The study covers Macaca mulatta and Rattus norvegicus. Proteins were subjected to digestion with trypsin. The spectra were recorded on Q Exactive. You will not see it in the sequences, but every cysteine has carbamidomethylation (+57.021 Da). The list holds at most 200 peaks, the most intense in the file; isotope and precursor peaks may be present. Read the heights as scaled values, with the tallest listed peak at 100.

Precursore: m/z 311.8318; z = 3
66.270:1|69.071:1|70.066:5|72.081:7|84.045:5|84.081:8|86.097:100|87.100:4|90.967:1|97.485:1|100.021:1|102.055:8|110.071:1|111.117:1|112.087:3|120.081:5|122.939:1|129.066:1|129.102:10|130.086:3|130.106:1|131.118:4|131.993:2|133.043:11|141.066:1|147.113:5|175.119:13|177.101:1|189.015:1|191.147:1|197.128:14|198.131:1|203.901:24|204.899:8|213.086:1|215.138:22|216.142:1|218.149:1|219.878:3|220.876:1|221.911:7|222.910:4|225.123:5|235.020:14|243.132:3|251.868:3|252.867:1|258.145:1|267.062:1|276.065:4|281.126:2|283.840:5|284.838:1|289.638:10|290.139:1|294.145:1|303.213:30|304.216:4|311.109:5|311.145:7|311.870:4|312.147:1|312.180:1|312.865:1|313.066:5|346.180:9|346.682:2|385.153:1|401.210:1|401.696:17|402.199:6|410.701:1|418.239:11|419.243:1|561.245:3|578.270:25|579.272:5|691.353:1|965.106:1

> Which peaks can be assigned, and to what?
84.045 -> immonium E-18; 84.081 -> immonium K-17; 86.097 -> immonium L/I; 87.100 -> immonium L/I 13C; 102.055 -> immonium E; 112.087 -> immonium R-17; 133.043 -> immonium C(cam); 175.119 -> y(1); 215.138 -> a(2); 216.142 -> a(2) 13C; 225.123 -> b(2)-18; 243.132 -> b(2); 276.065 -> CD internal; 281.126 -> y(4)-17^2+; 289.638 -> y(4)^2+; 290.139 -> y(4)^2+ 13C; 303.213 -> y(2); 304.216 -> y(2) 13C; 346.180 -> y(5)^2+; 346.682 -> y(5)^2+ 13C; 401.210 -> y(3)-17; 401.696 -> y(6)-18^2+; 402.199 -> y(6)-18^2+ 13C; 410.701 -> y(6)^2+; 418.239 -> y(3); 419.243 -> y(3) 13C; 561.245 -> y(4)-17; 578.270 -> y(4); 579.272 -> y(4) 13C; 691.353 -> y(5)

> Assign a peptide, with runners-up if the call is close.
{"LELCDKR": "confident"}